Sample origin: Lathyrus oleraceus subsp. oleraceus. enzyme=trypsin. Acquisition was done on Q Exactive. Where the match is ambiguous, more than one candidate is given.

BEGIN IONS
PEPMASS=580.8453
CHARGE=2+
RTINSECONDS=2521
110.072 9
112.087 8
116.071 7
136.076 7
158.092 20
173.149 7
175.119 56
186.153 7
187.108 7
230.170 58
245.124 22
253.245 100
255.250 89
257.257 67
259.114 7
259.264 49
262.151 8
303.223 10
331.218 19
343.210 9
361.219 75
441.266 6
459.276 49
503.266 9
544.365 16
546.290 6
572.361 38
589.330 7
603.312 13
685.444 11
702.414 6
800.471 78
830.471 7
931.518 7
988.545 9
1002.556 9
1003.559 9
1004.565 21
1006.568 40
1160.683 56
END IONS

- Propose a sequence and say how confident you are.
  [TMT6plex]-TQILDVSR (almost certain)

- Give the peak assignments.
  112.087 = R-NH3 immonium | 158.092 = y1-NH3 | 175.119 = y1 | 187.108 = internal VS | 230.170 = whole tag | 245.124 = y2-NH3 | 262.151 = y2 | 303.223 = a1 | 331.218 = b1 | 343.210 = y3-H2O | 361.219 = y3 | 441.266 = b2-H2O | 459.276 = b2 | 544.365 = a3 | 572.361 = b3 | 589.330 = y5 | 685.444 = b4 | 702.414 = y6 | 800.471 = b5 | 830.471 = y7 | 1160.683 = prec